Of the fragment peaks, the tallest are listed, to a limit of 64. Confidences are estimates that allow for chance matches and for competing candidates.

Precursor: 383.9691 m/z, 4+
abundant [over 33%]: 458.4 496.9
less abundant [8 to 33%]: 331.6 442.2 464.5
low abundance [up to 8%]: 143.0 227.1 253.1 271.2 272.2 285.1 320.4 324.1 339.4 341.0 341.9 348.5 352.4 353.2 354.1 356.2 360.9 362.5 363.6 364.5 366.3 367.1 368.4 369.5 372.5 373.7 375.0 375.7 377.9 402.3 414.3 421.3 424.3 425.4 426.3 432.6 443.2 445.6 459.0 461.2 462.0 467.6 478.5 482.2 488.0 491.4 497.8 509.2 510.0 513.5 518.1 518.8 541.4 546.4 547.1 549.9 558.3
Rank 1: AAEGIVPEHVLNRK
Est. probability: 99%
Molecular formula: C67H113N21O20 | Calculated monoisotopic mass: 1531.8471 Da | Error: +0.1 ppm | Intensity explained: 58% | Bonds covered: 3 of 13 | From protein: Asparagine synthetase [glutamine-hydrolyzing] 1 (asnB, P54420) | Position in protein: 530-543 | Species: Bacillus subtilis | Precursor neutral mass: 1531.847 Da | Residues the ladder does not order: E3-I5, P7-K14
Ion assignments: 496.9 y_8++ | 331.6 y_8+++ | 546.4 y_9++ | 464.5 y_12+++ | 143.0 b_2+ | 442.2 b_5+ | 541.4 b_6+ | 458.4 y_12-H2O+++ | 443.2 b_5+ M+1

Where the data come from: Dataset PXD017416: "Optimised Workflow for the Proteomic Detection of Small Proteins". The sample was sourced from Bacillus subtilis subsp. subtilis str. 168. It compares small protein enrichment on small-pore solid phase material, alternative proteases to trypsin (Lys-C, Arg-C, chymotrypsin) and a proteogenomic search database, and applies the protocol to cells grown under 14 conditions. Protein digestion was performed with trypsin. Peptide fragmentation: CID. MS2 resolution: low (0.5 m/z tolerance).